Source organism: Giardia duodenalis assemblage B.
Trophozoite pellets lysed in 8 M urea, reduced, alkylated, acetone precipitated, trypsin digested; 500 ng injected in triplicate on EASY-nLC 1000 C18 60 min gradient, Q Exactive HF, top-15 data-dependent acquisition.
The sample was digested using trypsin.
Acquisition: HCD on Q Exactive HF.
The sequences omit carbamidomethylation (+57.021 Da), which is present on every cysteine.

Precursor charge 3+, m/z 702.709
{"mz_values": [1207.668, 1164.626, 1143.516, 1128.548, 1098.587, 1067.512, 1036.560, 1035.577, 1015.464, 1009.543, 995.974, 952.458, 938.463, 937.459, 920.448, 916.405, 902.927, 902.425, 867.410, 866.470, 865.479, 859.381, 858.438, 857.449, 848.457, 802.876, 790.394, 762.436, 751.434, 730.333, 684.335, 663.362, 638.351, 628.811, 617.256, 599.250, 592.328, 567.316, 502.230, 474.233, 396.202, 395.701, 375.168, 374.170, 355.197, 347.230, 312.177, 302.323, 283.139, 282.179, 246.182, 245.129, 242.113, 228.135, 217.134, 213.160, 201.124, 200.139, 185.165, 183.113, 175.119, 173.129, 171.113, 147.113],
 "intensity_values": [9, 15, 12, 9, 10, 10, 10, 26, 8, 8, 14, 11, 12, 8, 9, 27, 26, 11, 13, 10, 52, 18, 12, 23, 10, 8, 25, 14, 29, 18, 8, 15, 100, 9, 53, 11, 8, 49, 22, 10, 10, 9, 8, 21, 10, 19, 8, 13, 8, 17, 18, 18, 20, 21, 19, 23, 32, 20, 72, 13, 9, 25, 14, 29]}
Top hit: VIPFEQDLEGLNIAGYTVK, very high
Modified residues: none
Chemical formula: C97H152N22O30
Monoisotopic mass: 2105.1045 Da
Cleavages seen: 11 of 18
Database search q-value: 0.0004
Precursor neutral mass: 2105.105 Da
Order not fixed by the main ion series: V1-I2, P3-L8, G15-Y16
Identified fragments: 147.11 is y1; 246.18 is y2; 347.23 is y3; 567.32 is y5; 638.35 is y6; 751.43 is y7; 865.48 is y8; 1035.58 is y10; 1164.63 is y11; 213.16 is b2; 1128.55 is b10; 848.46 is y8-NH3; 185.17 is a2; 374.17 is internal PFE; 502.23 is internal PFEQ; 617.26 is internal PFEQD